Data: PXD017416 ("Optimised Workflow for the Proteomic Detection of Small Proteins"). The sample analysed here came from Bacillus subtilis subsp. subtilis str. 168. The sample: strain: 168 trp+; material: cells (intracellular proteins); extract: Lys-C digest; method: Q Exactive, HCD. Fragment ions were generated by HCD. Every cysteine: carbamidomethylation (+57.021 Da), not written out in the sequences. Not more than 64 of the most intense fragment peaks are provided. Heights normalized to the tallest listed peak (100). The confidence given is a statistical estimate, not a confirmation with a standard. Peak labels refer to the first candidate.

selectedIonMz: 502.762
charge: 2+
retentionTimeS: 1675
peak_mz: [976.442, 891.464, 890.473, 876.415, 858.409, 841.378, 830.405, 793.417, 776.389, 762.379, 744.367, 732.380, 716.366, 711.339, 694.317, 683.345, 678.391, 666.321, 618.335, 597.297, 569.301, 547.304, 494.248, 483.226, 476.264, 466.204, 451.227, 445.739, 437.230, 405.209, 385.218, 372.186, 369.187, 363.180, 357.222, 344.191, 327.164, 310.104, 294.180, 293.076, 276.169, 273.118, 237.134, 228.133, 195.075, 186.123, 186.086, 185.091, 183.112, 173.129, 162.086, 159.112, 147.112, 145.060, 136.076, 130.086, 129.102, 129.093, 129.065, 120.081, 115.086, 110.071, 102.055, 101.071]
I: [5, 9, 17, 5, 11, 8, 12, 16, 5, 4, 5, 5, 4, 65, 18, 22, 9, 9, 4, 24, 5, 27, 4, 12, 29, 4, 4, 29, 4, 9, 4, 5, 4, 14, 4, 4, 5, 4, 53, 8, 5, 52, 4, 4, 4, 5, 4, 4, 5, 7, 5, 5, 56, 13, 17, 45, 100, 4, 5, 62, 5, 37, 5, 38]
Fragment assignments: 102.055: imm. E, 120.081: imm. F, 129.102: y1-H2O, 130.086: y1-NH3, 147.112: y1, 195.075: b2-NH3, 276.169: y2-H2O, 294.180: y2, 310.104: b3-NH3, 369.187: int. PDR, 385.218: int. RVE, 405.209: y3-H2O, 437.230: y7-NH3++, 445.739: y7++, 466.204: b4-NH3, 483.226: b4, 494.248: parent-NH3++, 597.297: int. PDRVE, 678.391: y5, 683.345: a6, 694.317: b6-NH3, 711.339: b6, 744.367: int. PDRVEF, 776.389: y6-NH3, 793.417: y6, 841.378: b7-NH3, 858.409: b7, 890.473: y7
Sequence: NPDRVEFK
Assignment confidence: firm, 99%
Chemical formula: C44H69N13O14
Share of listed intensity explained: 62%
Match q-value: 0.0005
Protein match: Large ribosomal subunit protein bL33A (rpmGA, P56849)
Peptide ends: one end was not made by the enzyme
Residues the ladder does not order: V5-E6